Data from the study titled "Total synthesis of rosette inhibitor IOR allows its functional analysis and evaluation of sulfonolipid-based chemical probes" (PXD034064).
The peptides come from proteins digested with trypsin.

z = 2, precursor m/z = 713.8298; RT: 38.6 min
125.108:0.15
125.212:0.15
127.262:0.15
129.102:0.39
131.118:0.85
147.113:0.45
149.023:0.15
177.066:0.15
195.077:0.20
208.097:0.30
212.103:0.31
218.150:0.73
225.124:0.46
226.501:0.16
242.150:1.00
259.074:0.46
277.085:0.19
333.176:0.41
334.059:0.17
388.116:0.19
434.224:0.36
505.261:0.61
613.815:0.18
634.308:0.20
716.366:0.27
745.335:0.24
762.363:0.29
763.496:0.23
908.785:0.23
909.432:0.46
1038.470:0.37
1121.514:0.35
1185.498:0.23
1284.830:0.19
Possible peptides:
- LQM[Oxidation]EFQEATDAK (near certain)
Modifications: oxidation on M3
Precursor mass error: +0.3 ppm
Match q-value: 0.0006
Taxon: Salpingoeca rosetta
Neutral mass: 1425.645 Da
Order not fixed by the main ion series: L1-Q2
Interpreted peaks: 129.102 -> y1-H2O+; 147.113 -> y1+; 218.150 -> y2+; 225.124 -> b2-NH3+; 242.150 -> b2+; 259.074 -> internal M[Oxidation]E-H2O; 277.085 -> internal M[Oxidation]E; 333.176 -> y3+; 434.224 -> y4+; 505.261 -> y5+; 634.308 -> y6+; 745.335 -> y7-NH3+; 762.363 -> y7+; 909.432 -> y8+; 1038.470 -> y9+; 1121.514 -> y10-CH4SO+; 1185.498 -> y10+